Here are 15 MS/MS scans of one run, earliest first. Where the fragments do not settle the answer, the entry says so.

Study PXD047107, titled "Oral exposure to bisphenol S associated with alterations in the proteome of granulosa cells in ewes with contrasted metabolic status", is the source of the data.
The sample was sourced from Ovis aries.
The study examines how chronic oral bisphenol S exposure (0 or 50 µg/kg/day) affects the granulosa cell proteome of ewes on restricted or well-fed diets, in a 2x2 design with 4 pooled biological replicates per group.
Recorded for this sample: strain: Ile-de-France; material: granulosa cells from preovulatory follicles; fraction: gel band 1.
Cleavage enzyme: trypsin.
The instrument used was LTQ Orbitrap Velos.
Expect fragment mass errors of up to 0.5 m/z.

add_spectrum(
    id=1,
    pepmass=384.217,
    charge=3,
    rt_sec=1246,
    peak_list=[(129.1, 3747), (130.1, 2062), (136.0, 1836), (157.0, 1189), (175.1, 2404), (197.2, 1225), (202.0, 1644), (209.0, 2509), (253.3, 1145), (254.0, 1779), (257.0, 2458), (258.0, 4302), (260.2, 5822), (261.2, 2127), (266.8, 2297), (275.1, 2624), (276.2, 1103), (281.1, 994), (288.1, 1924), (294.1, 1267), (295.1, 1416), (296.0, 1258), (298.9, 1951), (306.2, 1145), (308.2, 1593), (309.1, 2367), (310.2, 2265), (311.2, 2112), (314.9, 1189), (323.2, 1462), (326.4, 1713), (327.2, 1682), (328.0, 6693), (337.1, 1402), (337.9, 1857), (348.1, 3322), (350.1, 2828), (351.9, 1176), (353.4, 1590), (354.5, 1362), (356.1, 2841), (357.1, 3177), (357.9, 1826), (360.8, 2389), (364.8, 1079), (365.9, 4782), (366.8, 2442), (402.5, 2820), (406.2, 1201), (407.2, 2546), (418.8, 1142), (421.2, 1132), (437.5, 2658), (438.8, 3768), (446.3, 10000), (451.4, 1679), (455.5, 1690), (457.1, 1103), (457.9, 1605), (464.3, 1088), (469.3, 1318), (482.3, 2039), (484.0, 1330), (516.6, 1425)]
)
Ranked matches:
  EQYRKWLK	25%
Peak identities:
  260.2 y2
  446.3 y3
  365.9 y5++
  258.0 b2
  421.2 b3
  353.4 b5++
  129.1 y1-H2O
  136.0 imm(Y)

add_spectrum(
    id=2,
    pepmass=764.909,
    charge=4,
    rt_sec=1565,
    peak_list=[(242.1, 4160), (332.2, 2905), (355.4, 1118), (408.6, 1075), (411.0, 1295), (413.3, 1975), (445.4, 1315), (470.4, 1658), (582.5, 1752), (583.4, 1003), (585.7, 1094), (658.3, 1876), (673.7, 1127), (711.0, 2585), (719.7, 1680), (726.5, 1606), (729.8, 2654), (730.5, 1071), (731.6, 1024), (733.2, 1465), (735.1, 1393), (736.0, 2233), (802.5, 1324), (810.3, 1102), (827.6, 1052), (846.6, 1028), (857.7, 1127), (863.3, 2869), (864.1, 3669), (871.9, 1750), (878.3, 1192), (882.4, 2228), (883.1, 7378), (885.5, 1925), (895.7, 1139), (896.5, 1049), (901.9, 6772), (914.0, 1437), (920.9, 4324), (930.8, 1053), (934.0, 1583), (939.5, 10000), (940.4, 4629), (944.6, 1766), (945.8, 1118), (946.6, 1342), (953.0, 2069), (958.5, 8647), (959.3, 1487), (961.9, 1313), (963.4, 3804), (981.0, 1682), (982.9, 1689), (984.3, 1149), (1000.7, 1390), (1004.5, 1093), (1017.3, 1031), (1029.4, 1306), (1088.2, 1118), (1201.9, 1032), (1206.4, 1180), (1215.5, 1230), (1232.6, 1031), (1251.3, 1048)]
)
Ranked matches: no reliable match

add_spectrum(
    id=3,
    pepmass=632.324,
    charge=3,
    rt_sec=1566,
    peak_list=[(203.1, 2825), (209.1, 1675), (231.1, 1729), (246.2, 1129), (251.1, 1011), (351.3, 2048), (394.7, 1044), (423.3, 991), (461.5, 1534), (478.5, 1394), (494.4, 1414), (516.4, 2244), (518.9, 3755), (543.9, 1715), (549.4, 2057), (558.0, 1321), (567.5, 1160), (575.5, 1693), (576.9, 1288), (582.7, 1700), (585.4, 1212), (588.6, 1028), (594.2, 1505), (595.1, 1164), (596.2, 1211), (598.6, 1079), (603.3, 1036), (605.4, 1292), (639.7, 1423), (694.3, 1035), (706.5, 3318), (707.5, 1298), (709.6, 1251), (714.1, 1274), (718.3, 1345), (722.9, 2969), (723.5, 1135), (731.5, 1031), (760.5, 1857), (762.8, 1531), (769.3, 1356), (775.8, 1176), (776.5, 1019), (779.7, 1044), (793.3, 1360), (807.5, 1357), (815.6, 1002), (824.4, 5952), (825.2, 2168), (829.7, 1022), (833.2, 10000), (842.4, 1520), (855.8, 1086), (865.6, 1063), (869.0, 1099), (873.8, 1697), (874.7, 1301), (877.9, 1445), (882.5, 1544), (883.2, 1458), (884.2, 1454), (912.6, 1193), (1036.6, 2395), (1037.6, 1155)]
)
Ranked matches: none found

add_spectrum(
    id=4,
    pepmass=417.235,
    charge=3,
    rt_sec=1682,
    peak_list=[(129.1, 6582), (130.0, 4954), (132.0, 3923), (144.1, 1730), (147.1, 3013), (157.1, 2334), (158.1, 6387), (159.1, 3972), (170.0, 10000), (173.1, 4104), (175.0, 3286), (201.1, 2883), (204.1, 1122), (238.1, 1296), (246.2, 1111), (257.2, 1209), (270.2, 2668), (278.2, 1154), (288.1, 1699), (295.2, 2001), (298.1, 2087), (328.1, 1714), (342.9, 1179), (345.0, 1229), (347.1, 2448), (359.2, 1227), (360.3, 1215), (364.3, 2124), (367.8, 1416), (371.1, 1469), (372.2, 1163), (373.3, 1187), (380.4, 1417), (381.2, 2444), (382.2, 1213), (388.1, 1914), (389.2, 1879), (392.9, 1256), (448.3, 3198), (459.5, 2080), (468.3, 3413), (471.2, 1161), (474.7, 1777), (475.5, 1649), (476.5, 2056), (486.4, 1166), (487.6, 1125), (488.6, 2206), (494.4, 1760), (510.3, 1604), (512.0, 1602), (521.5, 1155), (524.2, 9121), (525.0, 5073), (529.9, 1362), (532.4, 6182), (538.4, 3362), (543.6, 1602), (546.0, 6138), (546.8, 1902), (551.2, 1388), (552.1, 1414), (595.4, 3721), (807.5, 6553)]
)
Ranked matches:
  WKKPDFTTVK	95%
Molecular formula: C60H92N14O15
Backbone bonds with an ion: 7 of 9
Order not shown by the fragments: P4-D5
Peak identities:
  147.1 y1
  246.2 y2
  448.3 y4
  595.4 y5
  807.5 y7
  468.3 y8++
  532.4 y9++
  158.1 b2++
  129.1 y1-H2O
  392.9 b6-H2O++
  298.1 b2-NH3 or y5++

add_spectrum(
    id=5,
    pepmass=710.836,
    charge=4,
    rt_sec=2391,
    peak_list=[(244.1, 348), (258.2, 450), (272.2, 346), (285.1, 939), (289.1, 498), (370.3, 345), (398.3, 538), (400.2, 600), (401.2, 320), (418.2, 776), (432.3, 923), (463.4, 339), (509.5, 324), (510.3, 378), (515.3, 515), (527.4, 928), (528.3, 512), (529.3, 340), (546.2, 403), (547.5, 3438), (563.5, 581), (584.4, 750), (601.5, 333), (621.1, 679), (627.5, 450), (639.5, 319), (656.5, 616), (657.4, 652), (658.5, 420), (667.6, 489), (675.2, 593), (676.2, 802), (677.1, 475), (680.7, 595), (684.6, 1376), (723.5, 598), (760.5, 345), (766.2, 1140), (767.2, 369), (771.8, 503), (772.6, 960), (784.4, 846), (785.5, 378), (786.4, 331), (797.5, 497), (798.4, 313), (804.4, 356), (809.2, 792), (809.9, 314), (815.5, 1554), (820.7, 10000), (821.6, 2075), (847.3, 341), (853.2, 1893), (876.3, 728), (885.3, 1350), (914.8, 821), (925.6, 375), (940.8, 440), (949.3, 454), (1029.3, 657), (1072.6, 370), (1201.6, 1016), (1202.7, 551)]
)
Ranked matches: no confident match

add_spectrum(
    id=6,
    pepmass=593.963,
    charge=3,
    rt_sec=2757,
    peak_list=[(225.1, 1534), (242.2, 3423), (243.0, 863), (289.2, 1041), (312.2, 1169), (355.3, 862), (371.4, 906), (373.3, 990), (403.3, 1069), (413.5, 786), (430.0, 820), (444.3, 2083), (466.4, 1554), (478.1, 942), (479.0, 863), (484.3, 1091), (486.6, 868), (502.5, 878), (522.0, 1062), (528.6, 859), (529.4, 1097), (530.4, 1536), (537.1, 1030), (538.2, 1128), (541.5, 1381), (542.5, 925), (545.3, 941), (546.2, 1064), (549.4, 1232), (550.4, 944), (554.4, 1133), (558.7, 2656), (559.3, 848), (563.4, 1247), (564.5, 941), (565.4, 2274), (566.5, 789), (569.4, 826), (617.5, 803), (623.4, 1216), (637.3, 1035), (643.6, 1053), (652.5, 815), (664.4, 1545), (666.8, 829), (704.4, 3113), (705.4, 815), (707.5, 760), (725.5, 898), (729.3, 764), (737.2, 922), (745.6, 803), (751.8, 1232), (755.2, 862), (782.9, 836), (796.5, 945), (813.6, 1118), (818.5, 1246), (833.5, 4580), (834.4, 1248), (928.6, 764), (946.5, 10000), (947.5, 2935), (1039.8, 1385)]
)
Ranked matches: no peptide assigned

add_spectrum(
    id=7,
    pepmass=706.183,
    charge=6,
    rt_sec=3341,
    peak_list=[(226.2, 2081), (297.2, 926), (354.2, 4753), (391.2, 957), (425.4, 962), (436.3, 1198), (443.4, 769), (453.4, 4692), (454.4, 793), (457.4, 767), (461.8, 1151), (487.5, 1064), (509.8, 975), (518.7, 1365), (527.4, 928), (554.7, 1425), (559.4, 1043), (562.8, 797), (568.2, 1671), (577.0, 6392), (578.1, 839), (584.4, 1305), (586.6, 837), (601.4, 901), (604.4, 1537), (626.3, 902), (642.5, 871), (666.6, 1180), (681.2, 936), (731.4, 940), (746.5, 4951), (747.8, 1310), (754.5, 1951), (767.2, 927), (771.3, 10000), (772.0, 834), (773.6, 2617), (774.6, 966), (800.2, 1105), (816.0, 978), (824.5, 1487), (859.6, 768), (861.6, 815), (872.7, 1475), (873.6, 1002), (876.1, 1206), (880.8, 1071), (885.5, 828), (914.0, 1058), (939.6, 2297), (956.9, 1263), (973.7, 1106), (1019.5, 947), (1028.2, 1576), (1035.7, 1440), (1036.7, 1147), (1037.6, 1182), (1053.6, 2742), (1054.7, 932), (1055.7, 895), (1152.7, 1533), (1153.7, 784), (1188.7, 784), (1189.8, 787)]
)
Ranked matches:
  [Gln->pyro-Glu]-QNQVKDNENVVNEYSSHLEKHQLYIHETVNSNIPTK	90%
Molecular formula: C183H283N53O63
Backbone bonds with an ion: 10 of 35
Order not shown by the fragments: Q1-N2, K5-E8, V11-Y14, S15-E27, N30-K36
Peak identities:
  773.6 y7
  872.7 y8
  973.7 y9
  487.5 y9++
  859.6 y22+++
  226.2 b2
  354.2 b3
  453.4 b4
  939.6 b8
  1053.6 b9
  527.4 b9++
  1152.7 b10
  577.0 b10++
  642.5 y6-NH3
  436.3 b4-NH3
  1035.7 b9-H2O
  425.4 a4
  454.4 b4 iso1
  774.6 y7 iso1
  873.6 y8 iso1
  1036.7 b9-H2O iso1
  1054.7 b9 iso1
  1153.7 b10 iso1

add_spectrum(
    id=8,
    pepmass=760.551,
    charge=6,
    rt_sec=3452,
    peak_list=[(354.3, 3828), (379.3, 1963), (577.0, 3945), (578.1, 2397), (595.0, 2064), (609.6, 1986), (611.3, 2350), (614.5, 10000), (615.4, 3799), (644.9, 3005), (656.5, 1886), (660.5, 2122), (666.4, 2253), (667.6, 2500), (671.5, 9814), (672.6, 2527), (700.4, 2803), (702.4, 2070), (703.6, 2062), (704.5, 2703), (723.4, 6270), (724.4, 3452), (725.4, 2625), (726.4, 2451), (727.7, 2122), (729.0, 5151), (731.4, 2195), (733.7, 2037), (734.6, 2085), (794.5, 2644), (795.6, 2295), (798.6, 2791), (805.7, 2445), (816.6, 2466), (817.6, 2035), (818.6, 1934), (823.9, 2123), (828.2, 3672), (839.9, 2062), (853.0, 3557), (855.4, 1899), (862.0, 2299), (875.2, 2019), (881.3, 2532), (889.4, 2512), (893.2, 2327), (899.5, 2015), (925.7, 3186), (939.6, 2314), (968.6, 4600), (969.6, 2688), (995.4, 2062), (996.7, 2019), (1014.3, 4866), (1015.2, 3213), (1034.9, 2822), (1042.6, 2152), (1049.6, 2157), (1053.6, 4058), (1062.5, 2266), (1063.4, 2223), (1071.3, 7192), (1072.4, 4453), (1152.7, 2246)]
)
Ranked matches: unidentified

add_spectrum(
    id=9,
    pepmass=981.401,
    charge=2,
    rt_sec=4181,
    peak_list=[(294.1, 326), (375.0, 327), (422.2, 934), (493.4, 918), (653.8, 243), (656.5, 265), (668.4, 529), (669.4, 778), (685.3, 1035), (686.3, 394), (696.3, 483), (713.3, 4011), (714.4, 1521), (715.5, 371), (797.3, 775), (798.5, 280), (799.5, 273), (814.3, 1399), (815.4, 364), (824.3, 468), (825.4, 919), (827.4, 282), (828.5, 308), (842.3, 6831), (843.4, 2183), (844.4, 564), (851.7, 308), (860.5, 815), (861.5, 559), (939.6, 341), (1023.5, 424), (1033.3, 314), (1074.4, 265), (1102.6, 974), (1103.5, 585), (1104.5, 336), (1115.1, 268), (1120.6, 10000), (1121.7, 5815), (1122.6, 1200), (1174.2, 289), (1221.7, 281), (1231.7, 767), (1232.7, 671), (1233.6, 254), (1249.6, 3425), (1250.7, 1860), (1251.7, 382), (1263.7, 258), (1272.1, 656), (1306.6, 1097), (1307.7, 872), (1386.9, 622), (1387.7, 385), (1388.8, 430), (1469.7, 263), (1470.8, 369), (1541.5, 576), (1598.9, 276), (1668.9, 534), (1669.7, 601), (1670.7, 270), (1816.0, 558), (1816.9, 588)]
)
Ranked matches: unidentified

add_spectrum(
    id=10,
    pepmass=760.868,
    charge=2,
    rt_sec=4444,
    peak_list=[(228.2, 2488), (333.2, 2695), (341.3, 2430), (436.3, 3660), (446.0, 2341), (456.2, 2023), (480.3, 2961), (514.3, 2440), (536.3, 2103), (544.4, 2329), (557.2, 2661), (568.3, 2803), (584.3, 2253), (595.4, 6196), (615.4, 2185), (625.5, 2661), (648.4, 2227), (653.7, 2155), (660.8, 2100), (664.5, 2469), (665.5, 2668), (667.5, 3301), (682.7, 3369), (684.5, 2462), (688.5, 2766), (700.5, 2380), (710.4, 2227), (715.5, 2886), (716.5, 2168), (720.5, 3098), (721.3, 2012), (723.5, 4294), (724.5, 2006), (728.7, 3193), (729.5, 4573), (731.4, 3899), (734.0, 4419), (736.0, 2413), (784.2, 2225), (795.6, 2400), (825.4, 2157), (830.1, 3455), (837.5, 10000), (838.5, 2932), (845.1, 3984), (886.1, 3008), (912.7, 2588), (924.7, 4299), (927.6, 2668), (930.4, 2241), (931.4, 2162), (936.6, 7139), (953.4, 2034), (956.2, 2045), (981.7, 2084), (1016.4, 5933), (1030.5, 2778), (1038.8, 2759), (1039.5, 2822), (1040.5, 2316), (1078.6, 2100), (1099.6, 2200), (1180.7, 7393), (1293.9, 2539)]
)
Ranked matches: no reliable match

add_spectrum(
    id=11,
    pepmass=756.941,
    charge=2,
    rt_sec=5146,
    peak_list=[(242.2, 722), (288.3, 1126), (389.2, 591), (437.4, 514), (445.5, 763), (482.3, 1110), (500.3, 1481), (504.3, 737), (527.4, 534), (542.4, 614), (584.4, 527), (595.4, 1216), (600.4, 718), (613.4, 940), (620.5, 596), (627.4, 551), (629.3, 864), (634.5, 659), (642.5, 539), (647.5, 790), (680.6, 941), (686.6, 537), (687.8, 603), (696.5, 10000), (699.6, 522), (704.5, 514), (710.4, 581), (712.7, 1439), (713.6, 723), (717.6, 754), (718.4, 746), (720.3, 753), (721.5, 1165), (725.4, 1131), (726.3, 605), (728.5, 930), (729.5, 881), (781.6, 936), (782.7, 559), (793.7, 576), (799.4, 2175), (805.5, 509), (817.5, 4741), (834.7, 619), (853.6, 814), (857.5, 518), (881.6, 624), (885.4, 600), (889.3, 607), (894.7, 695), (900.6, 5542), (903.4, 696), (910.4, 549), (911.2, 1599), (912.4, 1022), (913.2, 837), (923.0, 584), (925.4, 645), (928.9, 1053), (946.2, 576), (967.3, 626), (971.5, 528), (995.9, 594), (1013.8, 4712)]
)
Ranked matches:
  ALDTVLFGPPLLTR	75%
Peak identities:
  389.2 y3
  696.5 y6
  900.6 y8
  1013.8 y9
  721.5 y13++
  500.3 b5
  613.4 b6
  817.5 b8
  712.7 y13-H2O++
  482.3 b5-H2O
  595.4 b6-H2O

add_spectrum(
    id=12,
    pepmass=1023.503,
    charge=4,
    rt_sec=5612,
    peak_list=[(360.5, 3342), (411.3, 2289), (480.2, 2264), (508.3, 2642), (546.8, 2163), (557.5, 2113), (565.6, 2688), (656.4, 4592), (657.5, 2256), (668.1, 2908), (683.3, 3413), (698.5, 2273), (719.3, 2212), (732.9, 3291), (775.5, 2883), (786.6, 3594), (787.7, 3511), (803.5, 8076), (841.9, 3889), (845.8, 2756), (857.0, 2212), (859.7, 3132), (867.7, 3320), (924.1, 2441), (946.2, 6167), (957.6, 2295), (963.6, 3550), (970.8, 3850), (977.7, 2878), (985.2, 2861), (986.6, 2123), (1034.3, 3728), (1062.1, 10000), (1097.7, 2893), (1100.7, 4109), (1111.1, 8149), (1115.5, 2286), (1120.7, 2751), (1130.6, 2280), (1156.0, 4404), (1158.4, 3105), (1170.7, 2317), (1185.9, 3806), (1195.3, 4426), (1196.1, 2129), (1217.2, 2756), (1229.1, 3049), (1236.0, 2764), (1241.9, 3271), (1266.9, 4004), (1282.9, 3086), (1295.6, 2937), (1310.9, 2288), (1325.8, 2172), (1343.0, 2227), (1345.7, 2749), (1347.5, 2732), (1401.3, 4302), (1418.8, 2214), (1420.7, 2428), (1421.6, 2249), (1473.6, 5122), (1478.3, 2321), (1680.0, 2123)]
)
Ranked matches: no peptide assigned

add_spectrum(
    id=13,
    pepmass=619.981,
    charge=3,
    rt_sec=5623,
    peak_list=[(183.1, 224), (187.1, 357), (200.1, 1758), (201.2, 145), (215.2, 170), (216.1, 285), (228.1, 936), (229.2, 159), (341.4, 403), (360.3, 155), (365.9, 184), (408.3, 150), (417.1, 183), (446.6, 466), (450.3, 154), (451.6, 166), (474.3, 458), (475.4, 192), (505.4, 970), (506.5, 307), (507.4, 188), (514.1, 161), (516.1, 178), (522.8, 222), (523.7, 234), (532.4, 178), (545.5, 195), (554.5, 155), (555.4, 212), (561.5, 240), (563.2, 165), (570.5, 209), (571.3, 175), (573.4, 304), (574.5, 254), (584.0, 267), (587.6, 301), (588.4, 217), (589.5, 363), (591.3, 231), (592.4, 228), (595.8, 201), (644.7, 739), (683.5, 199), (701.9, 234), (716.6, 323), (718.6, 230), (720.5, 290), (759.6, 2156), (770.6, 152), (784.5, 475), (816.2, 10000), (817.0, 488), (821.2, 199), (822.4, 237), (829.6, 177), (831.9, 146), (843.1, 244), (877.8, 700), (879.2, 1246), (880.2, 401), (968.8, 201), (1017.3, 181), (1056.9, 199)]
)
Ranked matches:
  NILDDFREAYFWLR	90%
Molecular formula: C88H124N22O23
Backbone bonds with an ion: 7 of 13
Order not shown by the fragments: N1-I2, R7-A9, Y10-F11, W12-R14
Peak identities:
  474.3 y3
  784.5 y5
  644.7 y9++
  701.9 y10++
  759.6 y11++
  816.2 y12++
  228.1 b2
  341.4 b3
  718.6 b6
  200.1 a2
  475.4 y3 iso1

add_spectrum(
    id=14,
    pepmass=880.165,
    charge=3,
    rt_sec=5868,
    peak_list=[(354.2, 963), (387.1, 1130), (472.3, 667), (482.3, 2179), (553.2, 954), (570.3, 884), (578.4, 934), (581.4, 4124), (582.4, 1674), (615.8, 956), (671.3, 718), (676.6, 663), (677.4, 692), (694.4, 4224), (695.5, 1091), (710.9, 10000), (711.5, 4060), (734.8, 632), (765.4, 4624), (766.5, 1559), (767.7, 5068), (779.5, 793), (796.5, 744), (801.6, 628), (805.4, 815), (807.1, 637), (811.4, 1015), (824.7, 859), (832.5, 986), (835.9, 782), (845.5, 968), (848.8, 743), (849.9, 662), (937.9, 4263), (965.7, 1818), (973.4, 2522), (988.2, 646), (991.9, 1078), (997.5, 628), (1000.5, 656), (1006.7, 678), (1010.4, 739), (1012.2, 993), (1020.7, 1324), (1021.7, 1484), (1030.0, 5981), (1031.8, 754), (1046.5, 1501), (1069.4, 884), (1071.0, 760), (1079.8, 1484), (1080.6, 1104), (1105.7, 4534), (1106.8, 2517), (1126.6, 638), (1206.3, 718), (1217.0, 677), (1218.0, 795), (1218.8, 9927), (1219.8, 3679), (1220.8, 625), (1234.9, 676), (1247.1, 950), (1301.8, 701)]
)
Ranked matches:
  [Gln->pyro-Glu]-QLEQVIAINLLPSRDTQYLSLIK	90%
Molecular formula: C120H200N30O36
Backbone bonds with an ion: 9 of 22
Order not shown by the fragments: Q1-E3, I8-L10, P12-D15, T16-I22
Peak identities:
  965.7 y8
  710.9 y12++
  767.7 y13++
  937.9 y16++
  973.4 y17++
  1030.0 y18++
  354.2 b3
  482.3 b4
  581.4 b5
  694.4 b6
  765.4 b7
  1105.7 b10
  1218.8 b11
  1247.1 b22++
  1020.7 y18-H2O++
  677.4 b6-NH3
  582.4 b5 iso1
  695.5 b6 iso1
  766.5 b7 iso1
  1106.8 b10 iso1
  1219.8 b11 iso1

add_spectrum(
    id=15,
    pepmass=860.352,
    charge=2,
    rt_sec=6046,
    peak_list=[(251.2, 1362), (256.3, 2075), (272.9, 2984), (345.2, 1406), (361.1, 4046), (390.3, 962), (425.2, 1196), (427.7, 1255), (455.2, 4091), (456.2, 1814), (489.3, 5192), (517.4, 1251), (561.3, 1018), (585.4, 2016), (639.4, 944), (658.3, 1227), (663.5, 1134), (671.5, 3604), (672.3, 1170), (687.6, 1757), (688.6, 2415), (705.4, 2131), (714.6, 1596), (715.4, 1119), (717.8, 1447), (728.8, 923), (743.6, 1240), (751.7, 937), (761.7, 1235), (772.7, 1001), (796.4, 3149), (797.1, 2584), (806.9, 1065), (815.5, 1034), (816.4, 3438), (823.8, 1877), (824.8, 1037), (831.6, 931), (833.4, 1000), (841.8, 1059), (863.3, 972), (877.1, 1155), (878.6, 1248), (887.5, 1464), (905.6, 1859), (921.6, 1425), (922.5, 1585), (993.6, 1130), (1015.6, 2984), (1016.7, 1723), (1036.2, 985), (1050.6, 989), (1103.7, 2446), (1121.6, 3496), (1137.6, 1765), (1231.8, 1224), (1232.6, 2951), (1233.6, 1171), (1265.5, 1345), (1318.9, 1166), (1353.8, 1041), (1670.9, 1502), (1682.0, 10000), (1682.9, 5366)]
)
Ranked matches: unknown